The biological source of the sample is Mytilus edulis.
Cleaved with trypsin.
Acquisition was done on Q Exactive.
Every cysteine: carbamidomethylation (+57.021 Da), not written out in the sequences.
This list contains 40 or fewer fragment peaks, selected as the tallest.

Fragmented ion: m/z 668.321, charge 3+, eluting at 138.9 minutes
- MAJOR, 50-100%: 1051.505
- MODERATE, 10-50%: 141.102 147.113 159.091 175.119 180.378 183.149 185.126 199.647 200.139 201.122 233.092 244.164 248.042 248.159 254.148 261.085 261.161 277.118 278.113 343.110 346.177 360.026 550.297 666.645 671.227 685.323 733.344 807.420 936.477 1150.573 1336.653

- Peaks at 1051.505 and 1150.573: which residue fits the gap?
  Gap of 99.068 observed, consistent with residue mass 99.068 for valine (V).

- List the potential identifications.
  YNLFEWVDEEKVFER, 0.99

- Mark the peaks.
  imm. W 159.091
y1 175.119
b2-NH3 261.085
int LF 261.161
int FE 277.118
b2 278.113
y4 550.297
y11++ 733.344
y7 936.477
y8 1051.505
y9 1150.573
y10 1336.653

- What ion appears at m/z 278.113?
  m/z 278.113 = b2; the first 2 residues (YN), charge 1+.

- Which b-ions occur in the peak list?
  b2.